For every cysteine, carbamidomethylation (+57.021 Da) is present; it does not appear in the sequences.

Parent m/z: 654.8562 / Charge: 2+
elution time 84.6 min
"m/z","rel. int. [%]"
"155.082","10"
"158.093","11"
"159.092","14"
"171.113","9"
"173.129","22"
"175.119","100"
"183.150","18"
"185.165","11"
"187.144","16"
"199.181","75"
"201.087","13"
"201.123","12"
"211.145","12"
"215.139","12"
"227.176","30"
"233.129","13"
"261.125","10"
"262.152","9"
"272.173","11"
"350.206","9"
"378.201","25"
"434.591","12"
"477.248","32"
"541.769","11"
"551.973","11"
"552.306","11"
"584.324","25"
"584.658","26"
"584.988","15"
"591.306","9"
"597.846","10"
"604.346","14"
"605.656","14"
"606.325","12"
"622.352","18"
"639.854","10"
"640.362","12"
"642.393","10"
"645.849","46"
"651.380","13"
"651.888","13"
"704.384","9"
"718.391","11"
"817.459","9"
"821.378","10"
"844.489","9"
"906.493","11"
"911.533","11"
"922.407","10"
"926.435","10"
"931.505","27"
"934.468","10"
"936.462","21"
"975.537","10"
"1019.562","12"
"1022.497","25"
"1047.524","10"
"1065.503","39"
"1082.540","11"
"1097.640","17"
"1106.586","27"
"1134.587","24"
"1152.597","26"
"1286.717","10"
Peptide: LIESMAPGIISR + a sodium ion in place of a proton (+21.982 Da) (site open) (confidence 0.90)
Observed mass: 1307.698 Da
Fragment assignments: 175.119 -> y1 | 199.181 -> a2 | 645.849 -> p-18(2+) | 1065.503 -> y10-17 | 227.176 -> b2 | 931.505 -> y9 | 1106.586 -> a11 | 378.201 -> b3 | 1134.587 -> b11 | 158.093 -> y1-17 | 541.769 -> y10(2+) | 642.393 -> y6 | 934.468 -> b9 | 821.378 -> b8 | 262.152 -> y2 | 350.206 -> a3

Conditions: The protease used was trypsin. Measured on Q Exactive.